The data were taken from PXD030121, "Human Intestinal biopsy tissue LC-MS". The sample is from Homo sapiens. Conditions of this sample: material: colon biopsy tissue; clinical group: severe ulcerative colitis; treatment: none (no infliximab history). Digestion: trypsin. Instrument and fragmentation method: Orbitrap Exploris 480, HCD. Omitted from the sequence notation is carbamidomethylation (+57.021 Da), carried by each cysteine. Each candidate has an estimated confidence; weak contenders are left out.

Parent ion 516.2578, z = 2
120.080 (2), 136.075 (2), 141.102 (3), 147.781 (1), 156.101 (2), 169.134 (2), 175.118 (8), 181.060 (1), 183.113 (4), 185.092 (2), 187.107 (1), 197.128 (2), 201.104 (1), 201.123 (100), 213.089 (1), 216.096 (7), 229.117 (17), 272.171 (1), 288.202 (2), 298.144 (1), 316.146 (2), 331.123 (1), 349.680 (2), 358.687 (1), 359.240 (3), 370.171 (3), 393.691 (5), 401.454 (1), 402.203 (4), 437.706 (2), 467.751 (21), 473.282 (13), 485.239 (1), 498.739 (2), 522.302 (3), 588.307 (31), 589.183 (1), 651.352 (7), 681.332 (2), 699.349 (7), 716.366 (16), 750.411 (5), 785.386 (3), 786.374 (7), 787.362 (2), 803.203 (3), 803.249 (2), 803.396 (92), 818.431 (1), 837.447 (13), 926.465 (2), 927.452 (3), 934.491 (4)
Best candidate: DISQDNALR, 99%
PTMs: none; Chemical formula: C41H70N14O17; Monoisotopic mass: 1030.5043 Da; Precursor error: -3.2 ppm; Share of listed intensity explained: 74%; Protein: SH3 domain-binding glutamic acid-rich-like protein 3 (SH3BGRL3, Q9H299); Protein's organism: Homo sapiens; Order not fixed by the main ion series: D1-I2
Annotation: y1 = 175.118; y2 = 288.202; y3 = 359.240; y4 = 473.282; y5 = 588.307; y6 = 716.366; y6^2+ = 358.687; y7 = 803.396; y7^2+ = 402.203; b2 = 229.117; b3 = 316.146; y6-H2O^2+ = 349.680; y7-H2O = 785.386; y7-NH3 = 786.374; y7-NH3^2+ = 393.691; a2 = 201.123; int SQ = 216.096; int SQD = 331.123